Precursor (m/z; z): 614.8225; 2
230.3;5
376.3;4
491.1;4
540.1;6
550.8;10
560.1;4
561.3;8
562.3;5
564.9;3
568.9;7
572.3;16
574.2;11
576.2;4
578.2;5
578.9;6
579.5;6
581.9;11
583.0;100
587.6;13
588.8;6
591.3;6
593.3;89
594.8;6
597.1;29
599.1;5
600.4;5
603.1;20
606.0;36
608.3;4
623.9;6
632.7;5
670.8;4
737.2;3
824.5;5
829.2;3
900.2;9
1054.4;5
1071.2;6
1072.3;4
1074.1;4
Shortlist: {"(tmt)-VASSYSTER": 0.90}
Modified residues: a TMT 6/10/11-plex tag on the N-terminus | Formula: C49[13C]4H86N13[15N]O19 | Monoisotopic mass: 1227.6298 Da | Explained intensity: 15% | Cleavages seen: 6 of 8 | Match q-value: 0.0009 | Organism: Homo sapiens | Order taken from the database: T7-E8
Interpreted peaks: 574.2 (b4), 606.0 (precursor-H2O 2+), 737.2 (b5), 824.5 (b6), 829.2 (y7), 900.2 (y8), 1054.4 (b8)

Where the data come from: This sample is of Homo sapiens origin. The study tests whether modulating Wnt signalling (WNT3A, WNT4, WNT5A, WNT5B, WNT5A plus WNT5B, or the tankyrase inhibitor G007-LK) helps hiPSC-derived stage 7 insulin-producing cells mature toward adult human islets. Cells from three hiPSC lines at stages S6, S7 day 7, S7 day 14 and Wnt-modulated S7 cells, together with pooled adult human islets, were compared by TMT 11-plex global proteomics. Each LC-MS run is one basic-pH fraction of a multiplexed pool, so each run holds all conditions. Recorded for this sample: run type: fraction series; material: hiPSC-derived pancreatic endocrine cells and adult pancreatic islets (mixed in TMT pool); extract: basic pH reversed-phase peptide fraction. The digest was prepared with trypsin. Fragmentation was carried out by CID, with Orbitrap Fusion as the instrument. Fragments were measured at unit resolution, so match them within 0.5 m/z.